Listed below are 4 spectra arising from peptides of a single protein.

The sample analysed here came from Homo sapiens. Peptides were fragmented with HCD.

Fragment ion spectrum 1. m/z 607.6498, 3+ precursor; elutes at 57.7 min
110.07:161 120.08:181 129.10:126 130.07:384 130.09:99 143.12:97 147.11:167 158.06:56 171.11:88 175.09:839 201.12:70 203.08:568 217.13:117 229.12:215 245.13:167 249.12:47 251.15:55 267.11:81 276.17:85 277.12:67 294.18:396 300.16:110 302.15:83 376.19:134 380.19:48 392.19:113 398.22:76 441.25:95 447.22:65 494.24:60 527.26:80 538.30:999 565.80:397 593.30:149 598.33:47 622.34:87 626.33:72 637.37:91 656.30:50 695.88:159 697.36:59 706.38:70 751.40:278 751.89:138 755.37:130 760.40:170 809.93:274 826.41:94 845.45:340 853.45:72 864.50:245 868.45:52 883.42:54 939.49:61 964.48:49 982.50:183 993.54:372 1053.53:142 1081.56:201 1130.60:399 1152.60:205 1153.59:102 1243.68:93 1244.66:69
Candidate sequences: {"MAVEFLHELNVPFFK": "99%"}
Interpreted peaks: 110.07 immonium H, 120.08 immonium F, 129.10 y1-H2O, 130.09 y1-NH3, 143.12 int(AV-CO), 147.11 y1, 171.11 int(AV), 175.09 a2, 201.12 int(VE-CO), 203.08 b2, 217.13 int(PF-CO), 229.12 int(VE), 245.13 int(PF), 249.12 int(EF-CO), 251.15 int(LH), 267.11 int(HE), 276.17 y2-H2O, 277.12 int(EF), 294.18 y2, 300.16 int(AVE), 302.15 b3, 376.19 int(VEF), 380.19 int(LHE), 392.19 int(PFF), 398.22 int(FLH), 441.25 y3, 447.22 int(AVEF), 494.24 int(HELN), 527.26 int(EFLH), 538.30 y4, 565.80 y9++, 622.34 y10++, 637.37 y5, 695.88 y11++, 751.89 y12-NH3++, 760.40 y12++, 809.93 y13++, 845.45 y14++, 864.50 y7, 993.54 y8, 1130.60 y9, 1243.68 y10

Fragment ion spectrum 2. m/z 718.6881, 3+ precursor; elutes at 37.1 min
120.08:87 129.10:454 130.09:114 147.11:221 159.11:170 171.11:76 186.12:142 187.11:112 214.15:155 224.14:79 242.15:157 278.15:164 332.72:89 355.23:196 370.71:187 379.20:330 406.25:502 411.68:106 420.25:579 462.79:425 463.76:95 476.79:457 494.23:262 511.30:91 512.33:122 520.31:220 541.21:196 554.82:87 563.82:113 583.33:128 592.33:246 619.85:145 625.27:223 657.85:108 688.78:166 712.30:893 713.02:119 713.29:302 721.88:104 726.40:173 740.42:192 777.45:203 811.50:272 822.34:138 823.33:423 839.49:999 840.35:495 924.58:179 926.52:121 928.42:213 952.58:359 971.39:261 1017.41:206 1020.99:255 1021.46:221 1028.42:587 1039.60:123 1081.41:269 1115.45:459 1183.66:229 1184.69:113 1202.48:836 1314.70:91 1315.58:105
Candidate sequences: {"(+42.01)-KKGRPMVISSGMQSMDTMK": "99%"}
Interpreted peaks: 129.10 y1-H2O, 130.09 y1-NH3, 147.11 y1, 171.11 b1, 186.12 int(KG), 278.15 y2, 370.71 b6++, 379.20 y3, 411.68 y7-H2O++, 420.25 b7++, 476.79 b8++, 494.23 y4, 511.30 b9-H2O++, 512.33 b4, 520.31 b9++, 554.82 b10-H2O++, 563.82 b10++, 583.33 b11-H2O++, 592.33 b11++, 625.27 y5, 657.85 b12++, 712.30 y6, 721.88 b13++, 740.42 b6, 811.50 a7, 822.34 y7-H2O, 823.33 y7-NH3, 839.49 b7, 840.35 y7, 924.58 a8, 928.42 y17++, 952.58 b8, 971.39 y8, 1028.42 y9, 1039.60 b9, 1115.45 y10, 1183.66 b11, 1202.48 y11, 1314.70 b12

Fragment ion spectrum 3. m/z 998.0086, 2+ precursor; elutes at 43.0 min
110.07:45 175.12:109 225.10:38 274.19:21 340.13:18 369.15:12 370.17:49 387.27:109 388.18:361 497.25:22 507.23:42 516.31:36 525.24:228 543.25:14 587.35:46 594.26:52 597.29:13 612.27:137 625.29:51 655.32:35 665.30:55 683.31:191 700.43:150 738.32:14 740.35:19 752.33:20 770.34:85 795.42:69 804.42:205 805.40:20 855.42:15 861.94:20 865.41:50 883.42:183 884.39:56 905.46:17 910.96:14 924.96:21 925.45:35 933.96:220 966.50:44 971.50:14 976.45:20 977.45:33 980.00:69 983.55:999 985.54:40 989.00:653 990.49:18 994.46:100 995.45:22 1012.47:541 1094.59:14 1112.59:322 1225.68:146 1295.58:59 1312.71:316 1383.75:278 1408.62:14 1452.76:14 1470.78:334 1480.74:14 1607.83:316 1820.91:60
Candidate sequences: {"KGSDHSASLEPGELAELVR": "99%"}
Interpreted peaks: 110.07 immonium H, 175.12 y1, 225.10 int(HS), 274.19 y2, 340.13 int(SDH), 370.17 b4-H2O, 387.27 y3, 388.18 b4, 497.25 a5, 507.23 b5-H2O, 516.31 y4, 525.24 b5, 587.35 y5, 594.26 b6-H2O, 612.27 b6, 655.32 a7, 665.30 b7-H2O, 683.31 b7, 700.43 y6, 740.35 b15++, 752.33 b8-H2O, 770.34 b8, 795.42 y15-H2O++, 804.42 y15++, 855.42 a9, 861.94 y16++, 865.41 b9-H2O, 883.42 b9, 905.46 y17++, 910.96 b18++, 924.96 y18-H2O++, 925.45 y18-NH3++, 933.96 y18++, 983.55 y9, 989.00 p-H2O++, 994.46 b10-H2O, 995.45 b10-NH3, 1012.47 b10, 1094.59 y10-H2O, 1112.59 y10, 1225.68 y11, 1295.58 b13, 1312.71 y12, 1383.75 y13, 1452.76 y14-H2O, 1470.78 y14, 1607.83 y15, 1820.91 b18

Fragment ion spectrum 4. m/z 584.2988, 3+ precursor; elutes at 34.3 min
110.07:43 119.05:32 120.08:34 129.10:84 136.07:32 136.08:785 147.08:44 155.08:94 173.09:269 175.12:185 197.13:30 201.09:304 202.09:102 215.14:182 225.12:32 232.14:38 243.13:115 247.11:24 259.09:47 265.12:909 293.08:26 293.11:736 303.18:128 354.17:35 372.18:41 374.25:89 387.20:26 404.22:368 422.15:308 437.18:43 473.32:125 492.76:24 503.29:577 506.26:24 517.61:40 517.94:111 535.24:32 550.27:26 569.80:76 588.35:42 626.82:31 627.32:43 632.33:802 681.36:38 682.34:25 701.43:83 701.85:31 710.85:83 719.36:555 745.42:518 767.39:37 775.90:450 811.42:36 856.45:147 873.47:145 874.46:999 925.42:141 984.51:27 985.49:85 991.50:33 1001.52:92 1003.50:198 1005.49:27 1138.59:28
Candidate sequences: {"AEIGQNHQGDLDVAKR": "99%"}
Interpreted peaks: 110.07 immonium H, 173.09 a2, 175.12 y1, 201.09 b2, 374.25 y3, 437.18 int(GQNH), 473.32 y4, 492.76 y9-NH3++, 517.61 y14+++, 569.80 y10++, 588.35 y5, 626.82 y11++, 627.32 y11++ M+1, 682.34 y12-NH3++, 701.43 y6, 710.85 y13-NH3++, 719.36 y13++, 767.39 y14-NH3++, 775.90 y14++, 856.45 y8-NH3, 873.47 y8, 984.51 y9-NH3, 1138.59 y10

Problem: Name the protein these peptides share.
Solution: N-acetylneuraminate-9-phosphate synthase (NANS, Q9NR45).

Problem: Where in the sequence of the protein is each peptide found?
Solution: AEIGQNHQGDLDVAKR (23-38), MAVEFLHELNVPFFK (117-131), KKGRPMVISSGMQSMDTMK (148-166), KGSDHSASLEPGELAELVR (246-264).

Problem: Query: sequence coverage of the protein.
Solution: Residue count: 69 covered of 359 total (19%).